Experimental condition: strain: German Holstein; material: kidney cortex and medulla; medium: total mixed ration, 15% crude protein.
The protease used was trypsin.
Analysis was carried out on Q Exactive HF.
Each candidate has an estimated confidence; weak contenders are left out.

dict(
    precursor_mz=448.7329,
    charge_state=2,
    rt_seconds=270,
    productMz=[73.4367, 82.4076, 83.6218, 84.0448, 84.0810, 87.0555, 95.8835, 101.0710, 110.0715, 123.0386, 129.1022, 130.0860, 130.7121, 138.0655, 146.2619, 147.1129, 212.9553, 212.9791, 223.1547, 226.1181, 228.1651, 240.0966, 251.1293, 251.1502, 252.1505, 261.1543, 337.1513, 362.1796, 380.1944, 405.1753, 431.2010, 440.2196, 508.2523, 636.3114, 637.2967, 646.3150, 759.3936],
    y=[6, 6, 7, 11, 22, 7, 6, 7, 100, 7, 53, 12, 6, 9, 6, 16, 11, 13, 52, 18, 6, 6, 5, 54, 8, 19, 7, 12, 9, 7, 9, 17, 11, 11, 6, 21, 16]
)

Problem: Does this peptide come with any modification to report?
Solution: No, nothing to report.

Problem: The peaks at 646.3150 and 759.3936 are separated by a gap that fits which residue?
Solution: Here the gap is 113.0786, a match for leucine or isoleucine (L/I) with its residue mass of 113.0841.

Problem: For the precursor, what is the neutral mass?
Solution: Subtract 1.00728 from the m/z and multiply the result by 2: 895.451 Da.

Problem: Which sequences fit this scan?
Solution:
  HLEQQNK	high, 99%

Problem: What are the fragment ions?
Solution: {"y1": 147.1129, "y2": 261.1543, "y5": 646.3150, "y6": 759.3936, "b2": 251.1502, "b3": 380.1944, "b4": 508.2523, "b5": 636.3114, "y1-H2O": 129.1022, "y1-NH3": 130.0860, "b3-H2O": 362.1796, "a2": 223.1547, "prec-NH3++": 440.2196, "imm. E-H2O": 84.0448, "imm. K-NH3": 84.0810, "imm. N": 87.0555, "imm. Q": 101.0710, "imm. H": 110.0715}